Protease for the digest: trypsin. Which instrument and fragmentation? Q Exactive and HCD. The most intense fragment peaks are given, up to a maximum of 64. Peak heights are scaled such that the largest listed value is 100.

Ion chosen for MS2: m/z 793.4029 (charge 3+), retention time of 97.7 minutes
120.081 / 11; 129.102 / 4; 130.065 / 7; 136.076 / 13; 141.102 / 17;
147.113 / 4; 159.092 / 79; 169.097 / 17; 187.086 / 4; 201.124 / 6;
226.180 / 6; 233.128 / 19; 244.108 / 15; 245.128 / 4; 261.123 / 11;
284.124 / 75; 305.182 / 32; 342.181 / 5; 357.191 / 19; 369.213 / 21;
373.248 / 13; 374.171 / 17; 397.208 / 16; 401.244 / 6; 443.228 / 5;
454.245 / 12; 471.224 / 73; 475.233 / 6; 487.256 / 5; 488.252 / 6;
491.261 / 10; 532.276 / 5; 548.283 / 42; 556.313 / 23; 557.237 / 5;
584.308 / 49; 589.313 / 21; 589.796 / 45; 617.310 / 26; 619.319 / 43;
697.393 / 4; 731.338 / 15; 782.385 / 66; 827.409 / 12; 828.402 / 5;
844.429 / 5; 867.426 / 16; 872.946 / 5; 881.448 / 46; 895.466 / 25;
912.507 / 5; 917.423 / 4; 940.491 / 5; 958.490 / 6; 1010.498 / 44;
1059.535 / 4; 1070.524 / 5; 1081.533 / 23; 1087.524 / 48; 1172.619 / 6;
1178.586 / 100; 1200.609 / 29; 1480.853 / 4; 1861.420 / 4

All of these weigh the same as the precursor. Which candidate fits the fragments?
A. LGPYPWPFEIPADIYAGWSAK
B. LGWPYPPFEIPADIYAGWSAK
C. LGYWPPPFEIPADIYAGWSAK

Candidate B: LGWPYPPFEIPADIYAGWSAK.

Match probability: 99%
Fragment assignments: 120.081 (imm. F), 129.102 (y1-H2O), 136.076 (imm. Y), 141.102 (int. PA-CO), 147.113 (y1), 159.092 (imm. W), 169.097 (int. PA), 201.124 (y2-NH3), 233.128 (int. PY-CO), 244.108 (int. GW), 245.128 (int. PF), 261.123 (int. PY), 284.124 (int. PAD), 305.182 (y3), 342.181 (int. PPF), 357.191 (b3), 374.171 (int. PFE), 397.208 (int. IPAD), 454.245 (b4), 471.224 (int. PPFE), 487.256 (int. PFEI), 491.261 (y4), 548.283 (y5), 584.308 (int. PPFEI), 589.313 (a5), 589.796 (y11 2+), 617.310 (b5), 619.319 (y6), 731.338 (int. PYPPFE), 782.385 (y7), 881.448 (y16 2+), 895.466 (y8), 958.490 (b8), 1010.498 (y9), 1059.535 (a9), 1081.533 (y10), 1087.524 (b9), 1172.619 (a10), 1178.586 (y11), 1200.609 (b10)